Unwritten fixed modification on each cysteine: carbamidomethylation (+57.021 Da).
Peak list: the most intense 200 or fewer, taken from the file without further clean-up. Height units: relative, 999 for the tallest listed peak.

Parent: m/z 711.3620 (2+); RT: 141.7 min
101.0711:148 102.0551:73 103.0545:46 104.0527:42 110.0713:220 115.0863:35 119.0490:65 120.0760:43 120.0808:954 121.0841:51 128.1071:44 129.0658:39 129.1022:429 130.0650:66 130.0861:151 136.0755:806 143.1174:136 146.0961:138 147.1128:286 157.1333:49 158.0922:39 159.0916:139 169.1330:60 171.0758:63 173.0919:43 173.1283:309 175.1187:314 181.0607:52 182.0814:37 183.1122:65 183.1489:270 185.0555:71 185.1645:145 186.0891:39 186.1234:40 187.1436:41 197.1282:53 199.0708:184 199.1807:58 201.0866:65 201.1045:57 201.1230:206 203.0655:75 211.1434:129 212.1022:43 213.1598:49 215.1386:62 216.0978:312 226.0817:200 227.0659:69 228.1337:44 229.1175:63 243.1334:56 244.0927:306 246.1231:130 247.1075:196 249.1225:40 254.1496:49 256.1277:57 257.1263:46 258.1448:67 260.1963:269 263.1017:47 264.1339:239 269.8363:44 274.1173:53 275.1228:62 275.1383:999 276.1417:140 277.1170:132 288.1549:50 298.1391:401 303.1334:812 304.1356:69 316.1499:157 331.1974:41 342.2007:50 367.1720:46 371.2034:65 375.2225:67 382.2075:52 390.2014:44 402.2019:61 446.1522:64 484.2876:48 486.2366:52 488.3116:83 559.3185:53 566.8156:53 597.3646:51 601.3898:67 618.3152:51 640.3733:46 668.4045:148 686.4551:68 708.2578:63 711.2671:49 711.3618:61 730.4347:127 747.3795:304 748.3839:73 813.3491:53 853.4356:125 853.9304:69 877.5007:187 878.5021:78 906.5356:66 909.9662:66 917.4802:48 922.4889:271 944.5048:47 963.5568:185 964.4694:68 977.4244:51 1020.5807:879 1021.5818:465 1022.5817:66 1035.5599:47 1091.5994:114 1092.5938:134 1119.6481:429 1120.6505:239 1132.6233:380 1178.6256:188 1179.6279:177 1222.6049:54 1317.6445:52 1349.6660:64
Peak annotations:
147.1128  y1
260.1963  y2
375.2225  y3
488.3116  y4
601.3898  y5
730.4347  y6
877.5007  y7
1091.5994  y9
1178.6256  y10
244.0927  b2
446.1522  b4
129.1022  y1-H2O
130.0861  y1-NH3
226.0817  b2-H2O
227.0659  b2-NH3
216.0978  a2
303.1334  a3
711.3618  precursor²⁺
342.2007  int ILD
390.2014  int FEI
102.0551  immonium E
120.0808  immonium F
121.0841  immonium F isotope
304.1356  a3 isotope
878.5021  y7 isotope
1092.5938  y9 isotope
1179.6279  y10 isotope
Top candidate: NESDVFEILDLK
Chance of being right: 99%
Mods: none | Precursor error: +0.6 ppm | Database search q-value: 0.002 | Order not fixed by the main ion series: N1-E2

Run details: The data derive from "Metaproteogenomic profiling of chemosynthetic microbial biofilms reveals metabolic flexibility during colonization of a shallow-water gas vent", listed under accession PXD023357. Experimental condition: organism: microbial mat metagenome (Epsilon- and Gammaproteobacteria); material: filamentous microbial biofilm; setting: shallow-water marine gas vent, about 3 m depth; extract: total protein, Laemmli buffer and urea, in-gel trypsin digest; method: label-free nanoLC-MS/MS, C18, Q Exactive HF, data-dependent acquisition. Protease: trypsin.